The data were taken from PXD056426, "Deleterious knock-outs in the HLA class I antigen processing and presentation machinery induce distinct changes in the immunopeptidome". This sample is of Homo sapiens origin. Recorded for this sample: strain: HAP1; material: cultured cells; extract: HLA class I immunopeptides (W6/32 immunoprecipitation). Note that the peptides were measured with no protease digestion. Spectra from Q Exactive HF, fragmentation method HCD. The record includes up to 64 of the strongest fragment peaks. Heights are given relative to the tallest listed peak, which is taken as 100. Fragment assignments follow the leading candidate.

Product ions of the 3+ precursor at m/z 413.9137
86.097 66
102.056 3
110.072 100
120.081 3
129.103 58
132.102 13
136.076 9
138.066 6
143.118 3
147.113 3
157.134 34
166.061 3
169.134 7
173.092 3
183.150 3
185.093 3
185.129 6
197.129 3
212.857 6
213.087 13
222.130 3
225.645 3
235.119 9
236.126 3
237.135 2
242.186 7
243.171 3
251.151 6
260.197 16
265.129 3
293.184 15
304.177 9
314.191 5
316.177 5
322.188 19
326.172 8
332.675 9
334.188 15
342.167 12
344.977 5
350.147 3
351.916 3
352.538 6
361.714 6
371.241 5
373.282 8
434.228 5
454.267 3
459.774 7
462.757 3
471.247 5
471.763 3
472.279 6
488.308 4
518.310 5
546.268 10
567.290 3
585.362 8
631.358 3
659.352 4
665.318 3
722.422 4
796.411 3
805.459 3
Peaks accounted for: y(1) +L at 132.102; y(2) +K at 260.197; y(3) +I at 373.282; y(4) +D at 488.308; y(5) +P at 585.362; y(5) 2+ at 293.184; y(6) +H at 722.422; y(6) 2+ at 361.714; y(8) 2+ +PV at 459.774; y(9) 3+ +H at 352.538; b(2) +AL at 185.129; b(3) +H at 322.188; b(5) +PV at 518.310; b(8) 2+ +HPD at 434.228; y(2)-H2O at 242.186; y(2)-NH3 at 243.171; b(3)-H2O at 304.177; a(2) at 157.134; PV-CO internal at 169.134; PD-CO internal at 185.093; PV internal at 197.129; PD internal at 213.087; HP internal at 235.119; VH internal at 237.135; LH internal at 251.151; PDI internal at 326.172; HPV internal at 334.188; HPD internal at 350.147; PDIK internal at 454.267; HPVH internal at 471.247; PVHPD internal at 546.268; PVHPDI internal at 659.352; imm. L/I at 86.097; imm. H at 110.072
Call: ALHPVHPDIKL
Confidence: firm
Modifications: none
Monoisotopic mass: 1238.7135 Da
Share of listed intensity explained: 70%
Backbone bonds with an ion: 8 of 10
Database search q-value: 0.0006
Source protein: E3 SUMO-protein ligase PIAS1 (PIAS1, O75925)
Location: 128-138
Precursor neutral mass: 1238.719 Da
Residues the ladder does not order: A1-L2, P4-V5